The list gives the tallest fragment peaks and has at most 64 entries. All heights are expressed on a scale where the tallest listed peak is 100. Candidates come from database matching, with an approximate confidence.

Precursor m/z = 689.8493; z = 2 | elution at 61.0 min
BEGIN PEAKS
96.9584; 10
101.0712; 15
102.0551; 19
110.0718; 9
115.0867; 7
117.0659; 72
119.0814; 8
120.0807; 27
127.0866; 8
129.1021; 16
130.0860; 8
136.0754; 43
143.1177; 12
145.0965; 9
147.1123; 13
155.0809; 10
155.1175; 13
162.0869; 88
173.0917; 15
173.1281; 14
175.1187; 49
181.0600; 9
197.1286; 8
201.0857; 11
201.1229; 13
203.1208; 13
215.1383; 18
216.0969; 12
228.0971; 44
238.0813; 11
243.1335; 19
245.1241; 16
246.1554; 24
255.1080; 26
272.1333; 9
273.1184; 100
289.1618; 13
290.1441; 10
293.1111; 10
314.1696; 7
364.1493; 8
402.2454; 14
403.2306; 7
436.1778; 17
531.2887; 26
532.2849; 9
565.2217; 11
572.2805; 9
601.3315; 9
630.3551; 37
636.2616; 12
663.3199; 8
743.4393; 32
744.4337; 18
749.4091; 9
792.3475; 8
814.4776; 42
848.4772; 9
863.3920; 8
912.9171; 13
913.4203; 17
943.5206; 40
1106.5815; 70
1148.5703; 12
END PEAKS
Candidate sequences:
1. (+57.02)-SQYEALVEINR - 75%
Precursor neutral mass: 1377.684 Da
Marked peaks:
imm. Q	101.07
imm. E	102.06
a1	117.07
imm. Y	136.08
internal EA-CO	173.09
y1	175.12
internal EA	201.09
internal EI-CO	215.14
internal EI	243.13
a2	245.12
b2-H2O	255.11
y2-NH3	272.13
b2	273.12
y2	289.16
internal YE	293.11
internal EAL	314.17
internal YEA	364.15
y3	402.25
b3	436.18
y4	531.29
b4	565.22
y5	630.36
b5	636.26
y6	743.44
y7	814.48
y8	943.52
y9	1106.58

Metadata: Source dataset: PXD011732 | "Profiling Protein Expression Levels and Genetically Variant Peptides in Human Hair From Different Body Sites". Derived from Homo sapiens. Proteolytic enzyme: trypsin. Peptides were fragmented with HCD and the spectra were recorded on Q Exactive.